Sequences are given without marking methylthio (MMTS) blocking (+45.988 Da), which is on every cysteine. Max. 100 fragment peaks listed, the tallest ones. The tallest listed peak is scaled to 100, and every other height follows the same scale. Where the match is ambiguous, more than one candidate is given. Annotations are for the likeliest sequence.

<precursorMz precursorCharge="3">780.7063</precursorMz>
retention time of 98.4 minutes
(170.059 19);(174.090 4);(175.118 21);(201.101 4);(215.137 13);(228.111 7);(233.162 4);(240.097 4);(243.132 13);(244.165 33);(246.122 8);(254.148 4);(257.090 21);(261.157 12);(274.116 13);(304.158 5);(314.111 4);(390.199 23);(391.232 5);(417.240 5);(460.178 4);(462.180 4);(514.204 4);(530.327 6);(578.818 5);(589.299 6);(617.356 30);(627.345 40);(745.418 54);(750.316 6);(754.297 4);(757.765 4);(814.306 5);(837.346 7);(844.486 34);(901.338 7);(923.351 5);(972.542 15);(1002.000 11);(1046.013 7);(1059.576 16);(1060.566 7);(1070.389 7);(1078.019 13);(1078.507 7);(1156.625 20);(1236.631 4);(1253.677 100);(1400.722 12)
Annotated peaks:
175.118: y1+ +R
304.158: y2+ +E
417.240: y3+ +L
530.327: y4+ +L
617.356: y5+ +S
745.418: y6+ +Q
844.486: y7+ +V
972.542: y8+ +Q
1059.576: y9+ +S
1156.625: y10+ +P
578.818: y10++
1253.677: y11+ +P
627.345: y11++
1400.722: y12+ +M[Oxidation]
274.116: b2+ +WS
460.178: b4+ +GE
1236.631: y11-NH3+
923.351: b8-NH3+
462.180: b8-NH3++
1070.389: b9-NH3+
246.122: a2+
215.137: int. LE-CO
243.132: int. LE
514.204: int. TQHM[Oxidation]
Match: WSGENTQHM[Oxidation]PPSQVQSLLER
Est. probability: 0.99
Not ruled out: none close
Modified residues: oxidation on M9
Chemical formula: C99H154N30O34S
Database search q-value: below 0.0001
Protein's organism: Saccharomyces cerevisiae
Precursor neutral mass: 2339.097 Da
Residues the ladder does not order: W1-S2, G3-E4, N5-H8

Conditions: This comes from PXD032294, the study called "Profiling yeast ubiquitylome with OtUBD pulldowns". The sample comes from Saccharomyces cerevisiae. The enzyme used for digestion was trypsin. Instrument | Q Exactive.